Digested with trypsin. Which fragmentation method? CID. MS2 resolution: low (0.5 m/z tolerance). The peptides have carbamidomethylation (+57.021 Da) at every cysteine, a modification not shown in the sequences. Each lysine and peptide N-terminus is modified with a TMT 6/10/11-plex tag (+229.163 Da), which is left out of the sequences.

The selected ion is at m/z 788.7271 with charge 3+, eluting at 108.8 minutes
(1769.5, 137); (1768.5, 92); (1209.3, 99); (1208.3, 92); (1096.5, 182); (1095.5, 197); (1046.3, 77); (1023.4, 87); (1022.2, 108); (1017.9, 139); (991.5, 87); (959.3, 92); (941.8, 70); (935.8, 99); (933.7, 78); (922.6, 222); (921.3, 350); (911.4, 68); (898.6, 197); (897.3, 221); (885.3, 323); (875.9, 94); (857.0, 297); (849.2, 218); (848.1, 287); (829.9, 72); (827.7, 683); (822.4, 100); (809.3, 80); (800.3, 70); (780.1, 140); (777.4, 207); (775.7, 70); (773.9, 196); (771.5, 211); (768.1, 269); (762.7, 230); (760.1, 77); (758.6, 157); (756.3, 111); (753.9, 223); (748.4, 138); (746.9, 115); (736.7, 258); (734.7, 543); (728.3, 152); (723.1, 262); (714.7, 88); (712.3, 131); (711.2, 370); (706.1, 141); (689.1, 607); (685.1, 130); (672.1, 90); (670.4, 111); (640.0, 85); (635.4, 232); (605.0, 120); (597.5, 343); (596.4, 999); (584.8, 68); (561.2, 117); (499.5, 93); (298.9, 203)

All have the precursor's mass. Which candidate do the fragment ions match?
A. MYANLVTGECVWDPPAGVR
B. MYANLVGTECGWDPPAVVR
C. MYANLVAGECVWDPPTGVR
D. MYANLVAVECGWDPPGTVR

A fits best. Compare the matched b and y ions: 14 for A, 6 for B, 5 for C and 5 for D.

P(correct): 99%
Interpreted peaks: 596.4 [y_6]; 298.9 [y_6(2+)]; 711.2 [y_7]; 897.3 [y_8]; 672.1 [y_12(2+)]; 822.4 [b_5]; 1208.3 [b_9]; 605.0 [b_9(2+)]; 685.1 [b_10(2+)]; 734.7 [b_11(2+)]; 827.7 [b_12(2+)]; 1768.5 [b_13]; 933.7 [b_14(2+)]; 1017.9 [b_16(2+)]; 1046.3 [b_17(2+)]; 1095.5 [b_18(2+)]; 762.7 [y_14-H2O(2+)]; 875.9 [b_13-H2O(2+)]; 885.3 [y_16(2+) or b_13(2+)]; 921.3 [b_6 or y_17(2+)]; 597.5 [y_6+i]; 712.3 [y_7+i]